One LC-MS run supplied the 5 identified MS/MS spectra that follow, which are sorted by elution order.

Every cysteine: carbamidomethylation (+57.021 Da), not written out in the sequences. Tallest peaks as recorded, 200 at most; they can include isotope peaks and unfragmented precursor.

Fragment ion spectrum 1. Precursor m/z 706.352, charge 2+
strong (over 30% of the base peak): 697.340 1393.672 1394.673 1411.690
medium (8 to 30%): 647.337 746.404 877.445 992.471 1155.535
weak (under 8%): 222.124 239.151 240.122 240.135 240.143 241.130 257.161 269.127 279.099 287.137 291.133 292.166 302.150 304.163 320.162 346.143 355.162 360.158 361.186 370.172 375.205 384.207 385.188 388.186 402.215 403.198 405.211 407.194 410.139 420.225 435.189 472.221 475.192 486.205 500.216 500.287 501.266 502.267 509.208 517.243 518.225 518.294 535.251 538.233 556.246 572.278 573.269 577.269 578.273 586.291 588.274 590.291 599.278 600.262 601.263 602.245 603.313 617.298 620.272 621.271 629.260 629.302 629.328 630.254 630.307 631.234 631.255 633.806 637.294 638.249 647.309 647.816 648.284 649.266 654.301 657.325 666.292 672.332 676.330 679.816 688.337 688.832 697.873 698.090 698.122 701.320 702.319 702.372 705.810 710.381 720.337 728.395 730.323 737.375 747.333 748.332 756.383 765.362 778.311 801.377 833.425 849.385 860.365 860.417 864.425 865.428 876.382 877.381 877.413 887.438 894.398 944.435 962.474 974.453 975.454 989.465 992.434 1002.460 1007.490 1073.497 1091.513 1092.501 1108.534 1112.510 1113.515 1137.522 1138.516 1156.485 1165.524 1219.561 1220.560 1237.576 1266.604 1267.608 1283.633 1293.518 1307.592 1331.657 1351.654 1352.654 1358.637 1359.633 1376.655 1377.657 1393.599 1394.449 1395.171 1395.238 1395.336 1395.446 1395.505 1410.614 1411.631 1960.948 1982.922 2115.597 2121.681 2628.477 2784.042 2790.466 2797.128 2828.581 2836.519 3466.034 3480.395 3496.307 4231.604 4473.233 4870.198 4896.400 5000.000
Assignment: QKYDMVELTER (99%)
Mods: none; Molecular formula: C60H98N16O21S; Backbone bonds with an ion: 10 of 10; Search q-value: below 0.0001; Neutral mass: 1410.689 Da
Interpreted peaks:
- b2-H2O, 239.151
- b2-NH3, 240.135
- b2, 257.161
- internal YD, 279.099
- y2-NH3, 287.137
- internal KY, 292.166
- y2, 304.163
- internal DMV, 346.143
- internal MVE, 360.158
- y3-NH3, 388.186
- b3-H2O, 402.215
- b3-NH3, 403.198
- y3, 405.211
- internal KYD, 407.194
- internal YDM, 410.139
- b3, 420.225
- y4-H2O, 500.287
- y4-NH3, 501.266
- y4-NH3 isotope, 502.267
- internal YDMV, 509.208
- b4-H2O, 517.243
- b4-NH3, 518.225
- y4, 518.294
- b4, 535.251
- internal KYDM, 538.233
- y5-H2O, 629.328
- y10-NH3++, 633.806
- y5, 647.337
- b5-H2O, 648.284
- b5-NH3, 649.266
- b5, 666.292
- precursor-H2O++, 697.340
- y6-H2O, 728.395
- y6, 746.404
- b6, 765.362
- y7-NH3, 860.417
- y7, 877.445
- b7, 894.398
- y8-H2O, 974.453
- y8-H2O isotope, 975.454
- y8, 992.471
- b8, 1007.490
- b9-NH3, 1091.513
- b9, 1108.534
- y9-H2O, 1137.522
- y9-NH3, 1138.516
- y9, 1155.535
- b10-H2O, 1219.561
- b10-H2O isotope, 1220.560
- b10, 1237.576
- y10-NH3, 1266.604
- y10-NH3 isotope, 1267.608
- y10, 1283.633
- precursor, 1411.690

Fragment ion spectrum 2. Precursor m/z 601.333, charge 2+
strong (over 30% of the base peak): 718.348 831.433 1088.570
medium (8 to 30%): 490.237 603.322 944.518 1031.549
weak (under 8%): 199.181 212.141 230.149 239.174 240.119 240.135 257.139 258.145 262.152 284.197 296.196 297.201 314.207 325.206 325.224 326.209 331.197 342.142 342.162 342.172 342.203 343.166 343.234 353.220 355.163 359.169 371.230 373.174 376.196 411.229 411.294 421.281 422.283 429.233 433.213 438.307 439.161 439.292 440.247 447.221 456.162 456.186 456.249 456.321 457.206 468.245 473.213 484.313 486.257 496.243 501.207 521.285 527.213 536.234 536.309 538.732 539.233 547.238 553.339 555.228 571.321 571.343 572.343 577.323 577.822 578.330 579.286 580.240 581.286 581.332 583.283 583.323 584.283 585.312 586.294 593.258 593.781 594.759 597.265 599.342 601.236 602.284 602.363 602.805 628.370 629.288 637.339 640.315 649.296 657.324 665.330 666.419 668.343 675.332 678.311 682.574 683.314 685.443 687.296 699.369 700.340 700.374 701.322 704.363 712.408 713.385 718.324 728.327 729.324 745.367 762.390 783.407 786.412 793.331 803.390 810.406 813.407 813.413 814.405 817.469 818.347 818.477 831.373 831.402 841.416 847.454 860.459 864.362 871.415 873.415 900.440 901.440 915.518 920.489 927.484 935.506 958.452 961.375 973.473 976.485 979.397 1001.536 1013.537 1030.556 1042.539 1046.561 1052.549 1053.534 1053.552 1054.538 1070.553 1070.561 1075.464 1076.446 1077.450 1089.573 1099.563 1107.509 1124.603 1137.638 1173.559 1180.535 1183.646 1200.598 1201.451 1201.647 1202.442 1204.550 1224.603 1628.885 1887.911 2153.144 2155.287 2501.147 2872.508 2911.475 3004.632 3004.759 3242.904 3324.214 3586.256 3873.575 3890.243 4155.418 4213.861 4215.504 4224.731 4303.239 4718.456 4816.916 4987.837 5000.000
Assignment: IGSLIDINNSR (99%)
Mods: none; Molecular formula: C50H88N16O18; Backbone bonds with an ion: 9 of 10; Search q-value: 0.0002; Neutral mass: 1200.651 Da
Interpreted peaks:
- a3, 230.149
- b3-H2O, 240.135
- b3, 258.145
- y2, 262.152
- internal SLI-H2O, 296.196
- internal SLI, 314.207
- internal LID, 342.203
- a4, 343.234
- b4-H2O, 353.220
- y3-NH3, 359.169
- b4, 371.230
- y3, 376.196
- internal SLID, 429.233
- internal IDIN, 456.249
- a5, 456.321
- internal DINN, 457.206
- y4-NH3, 473.213
- b5, 484.313
- y4, 490.237
- a6, 571.343
- a6 isotope, 572.343
- b6-H2O, 581.332
- y5-H2O, 585.312
- y5-NH3, 586.294
- b6, 599.342
- y5, 603.322
- y6-H2O, 700.340
- y6-NH3, 701.322
- y6, 718.348
- y7, 831.433
- y8-NH3, 927.484
- y8, 944.518
- y9-H2O, 1013.537
- y9, 1031.549
- y10-H2O, 1070.561
- y10, 1088.570
- y10 isotope, 1089.573

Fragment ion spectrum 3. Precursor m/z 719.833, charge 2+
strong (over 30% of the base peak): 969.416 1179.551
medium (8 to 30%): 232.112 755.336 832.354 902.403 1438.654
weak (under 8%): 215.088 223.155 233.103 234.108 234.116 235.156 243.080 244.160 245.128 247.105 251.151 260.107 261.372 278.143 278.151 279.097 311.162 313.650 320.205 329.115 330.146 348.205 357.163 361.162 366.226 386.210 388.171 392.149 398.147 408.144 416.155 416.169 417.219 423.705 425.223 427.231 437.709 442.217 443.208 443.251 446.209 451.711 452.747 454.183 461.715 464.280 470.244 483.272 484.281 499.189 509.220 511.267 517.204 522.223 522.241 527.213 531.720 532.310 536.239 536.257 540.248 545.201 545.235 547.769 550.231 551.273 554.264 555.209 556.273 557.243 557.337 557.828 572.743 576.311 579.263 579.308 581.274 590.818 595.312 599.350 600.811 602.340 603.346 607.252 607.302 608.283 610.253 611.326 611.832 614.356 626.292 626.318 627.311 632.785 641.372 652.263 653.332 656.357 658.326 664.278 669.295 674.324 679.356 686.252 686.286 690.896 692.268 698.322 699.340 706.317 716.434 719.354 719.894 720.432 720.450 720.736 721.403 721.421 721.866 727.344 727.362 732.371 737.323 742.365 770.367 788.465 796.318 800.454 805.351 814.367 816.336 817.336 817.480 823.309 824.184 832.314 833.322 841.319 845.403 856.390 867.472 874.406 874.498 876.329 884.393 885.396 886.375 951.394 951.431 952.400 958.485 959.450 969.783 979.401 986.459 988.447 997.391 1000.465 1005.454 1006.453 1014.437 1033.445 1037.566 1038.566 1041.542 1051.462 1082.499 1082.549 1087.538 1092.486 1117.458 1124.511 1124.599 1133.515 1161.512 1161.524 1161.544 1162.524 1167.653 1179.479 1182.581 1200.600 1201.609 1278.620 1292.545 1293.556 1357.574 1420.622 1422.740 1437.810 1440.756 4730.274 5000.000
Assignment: CVPIHYDEFMK (99%)
Mods: only the fixed ones; Molecular formula: C65H95N15O18S2; Backbone bonds with an ion: 10 of 10; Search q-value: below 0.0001; Neutral mass: 1437.651 Da
Interpreted peaks:
- internal IH-CO, 223.155
- a2, 232.112
- internal IH, 251.151
- b2, 260.107
- y2, 278.151
- internal YD, 279.097
- internal PIH, 348.205
- b3, 357.163
- internal DEF, 392.149
- internal YDE, 408.144
- internal HYD, 416.155
- y3, 425.223
- b4, 470.244
- internal PIHY, 511.267
- y4-H2O, 536.257
- internal HYDE, 545.201
- y4, 554.264
- internal YDEF, 555.209
- a5, 579.308
- y9-H2O++, 581.274
- b5, 607.302
- internal PIHYD, 626.292
- y5-NH3, 652.263
- y5, 669.295
- internal PIHYDE, 755.336
- b6, 770.367
- y6, 832.354
- y7, 969.416
- b8, 1014.437
- y8, 1082.499
- a9, 1133.515
- b9, 1161.512
- y9-H2O, 1161.544
- y9-NH3, 1162.524
- y9, 1179.551
- y10, 1278.620
- b10, 1292.545
- b10 isotope, 1293.556
- precursor, 1438.654

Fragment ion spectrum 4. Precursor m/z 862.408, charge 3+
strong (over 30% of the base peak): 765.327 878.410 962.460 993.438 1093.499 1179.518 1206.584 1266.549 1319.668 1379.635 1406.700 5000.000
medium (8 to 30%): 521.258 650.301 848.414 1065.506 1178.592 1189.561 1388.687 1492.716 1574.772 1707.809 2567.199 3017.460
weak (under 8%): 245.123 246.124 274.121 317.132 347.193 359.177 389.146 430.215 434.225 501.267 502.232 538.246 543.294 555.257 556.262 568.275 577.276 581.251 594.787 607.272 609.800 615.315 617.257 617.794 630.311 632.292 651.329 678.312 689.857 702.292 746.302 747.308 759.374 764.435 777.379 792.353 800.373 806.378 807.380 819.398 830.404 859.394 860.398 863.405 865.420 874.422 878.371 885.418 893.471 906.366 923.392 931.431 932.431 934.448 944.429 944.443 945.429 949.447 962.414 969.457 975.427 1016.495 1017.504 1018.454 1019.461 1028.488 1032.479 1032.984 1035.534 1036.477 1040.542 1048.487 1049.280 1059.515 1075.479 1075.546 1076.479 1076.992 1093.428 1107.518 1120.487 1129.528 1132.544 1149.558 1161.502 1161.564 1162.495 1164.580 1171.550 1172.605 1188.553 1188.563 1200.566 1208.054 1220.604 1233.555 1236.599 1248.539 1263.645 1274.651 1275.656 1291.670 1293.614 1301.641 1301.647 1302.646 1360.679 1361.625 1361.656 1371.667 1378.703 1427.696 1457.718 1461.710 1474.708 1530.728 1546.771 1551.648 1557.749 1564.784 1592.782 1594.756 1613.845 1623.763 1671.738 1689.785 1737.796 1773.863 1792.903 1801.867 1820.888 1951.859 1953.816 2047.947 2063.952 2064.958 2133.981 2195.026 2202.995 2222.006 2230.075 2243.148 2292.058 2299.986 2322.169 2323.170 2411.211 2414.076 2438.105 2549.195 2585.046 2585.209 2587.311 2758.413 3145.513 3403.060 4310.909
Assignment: AVSKDEFANMLISWDIDESSAEK (99%)
Mods: none; Molecular formula: C112H173N27O41S; Backbone bonds with an ion: 17 of 22; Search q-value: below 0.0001; Neutral mass: 2584.202 Da
Interpreted peaks:
- internal SW-CO, 246.124
- internal SW, 274.121
- y3, 347.193
- internal NML, 359.177
- internal SWD, 389.146
- internal ANML, 430.215
- y4, 434.225
- b5, 501.267
- internal ISWD, 502.232
- y5, 521.258
- b10-H2O++, 538.246
- y10-H2O++, 581.251
- b11-H2O++, 594.787
- b6, 630.311
- y6-H2O, 632.292
- y6, 650.301
- b12-H2O++, 651.329
- b7-H2O, 759.374
- y7, 765.327
- b7, 777.379
- b8-H2O, 830.404
- b8, 848.414
- y8, 878.410
- b9-H2O, 944.443
- b9, 962.460
- y17-H2O++, 969.457
- y9-H2O, 975.427
- y9, 993.438
- b18++, 1032.984
- a10, 1065.506
- b10-NH3, 1076.479
- b10, 1093.499
- y10-H2O, 1161.502
- y10-NH3, 1162.495
- a11, 1178.592
- y10, 1179.518
- b11-H2O, 1188.563
- b11-NH3, 1189.561
- b11, 1206.584
- y21++, 1208.054
- y11-H2O, 1248.539
- y11, 1266.549
- a12, 1291.670
- b12-H2O, 1301.647
- b12-NH3, 1302.646
- b12, 1319.668
- y12-H2O, 1361.625
- a13, 1378.703
- y12, 1379.635
- b13-H2O, 1388.687
- b13, 1406.700
- y13-H2O, 1474.708
- y13, 1492.716
- a14, 1564.784
- b14-H2O, 1574.772
- b14, 1592.782
- y14, 1623.763
- b15-H2O, 1689.785
- b15, 1707.809
- y15, 1737.796
- a16, 1792.903
- b16, 1820.888
- b18-NH3, 2047.947
- b19-H2O, 2133.981
- b20-NH3, 2222.006
- b21-H2O, 2292.058
- precursor, 2585.209

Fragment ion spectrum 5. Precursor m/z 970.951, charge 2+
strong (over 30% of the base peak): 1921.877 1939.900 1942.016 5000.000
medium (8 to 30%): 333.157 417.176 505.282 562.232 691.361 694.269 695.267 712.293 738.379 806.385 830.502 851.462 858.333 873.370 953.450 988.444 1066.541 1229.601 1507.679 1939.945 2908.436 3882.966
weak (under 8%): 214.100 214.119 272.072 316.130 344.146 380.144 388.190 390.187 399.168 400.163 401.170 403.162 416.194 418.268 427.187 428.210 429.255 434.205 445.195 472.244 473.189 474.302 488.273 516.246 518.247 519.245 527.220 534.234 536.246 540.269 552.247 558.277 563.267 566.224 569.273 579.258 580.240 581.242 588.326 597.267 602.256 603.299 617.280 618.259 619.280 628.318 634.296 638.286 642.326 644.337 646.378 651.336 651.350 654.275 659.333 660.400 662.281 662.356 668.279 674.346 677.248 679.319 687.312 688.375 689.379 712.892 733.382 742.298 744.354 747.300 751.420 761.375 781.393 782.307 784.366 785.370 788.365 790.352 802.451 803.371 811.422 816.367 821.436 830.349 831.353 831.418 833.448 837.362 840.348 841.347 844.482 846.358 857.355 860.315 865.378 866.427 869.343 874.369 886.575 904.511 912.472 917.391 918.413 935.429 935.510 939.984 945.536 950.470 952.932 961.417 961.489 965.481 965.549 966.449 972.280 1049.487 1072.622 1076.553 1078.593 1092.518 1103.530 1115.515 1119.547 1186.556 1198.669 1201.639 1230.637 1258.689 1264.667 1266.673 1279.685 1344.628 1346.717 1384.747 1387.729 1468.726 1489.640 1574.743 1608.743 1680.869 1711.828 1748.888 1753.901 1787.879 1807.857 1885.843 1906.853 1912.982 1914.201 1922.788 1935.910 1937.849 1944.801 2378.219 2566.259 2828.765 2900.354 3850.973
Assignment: QGFTYDYIFDWNMLK (99%)
Mods: none; Molecular formula: C93H125N19O25S; Backbone bonds with an ion: 9 of 14; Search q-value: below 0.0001; Neutral mass: 1939.887 Da
Interpreted peaks:
- b3-NH3, 316.130
- b3, 333.157
- internal TYD, 380.144
- b4-H2O, 416.194
- b4-NH3, 417.176
- b4, 434.205
- y4, 505.282
- a5, 569.273
- b5-H2O, 579.258
- b5-NH3, 580.240
- b5-NH3 isotope, 581.242
- b5, 597.267
- y5, 691.361
- b6, 712.293
- y6, 806.385
- b7-H2O, 857.355
- b7-NH3, 858.333
- y7, 953.450
- b8, 988.444
- y8, 1066.541
- y9, 1229.601
- y10, 1344.628
- y11, 1507.679
- y12, 1608.743

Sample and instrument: The sample analysed here came from Adineta vaga. Conditions of this sample: material: whole animal soluble protein extract. Enzyme: trypsin. The data come from timsTOF Pro.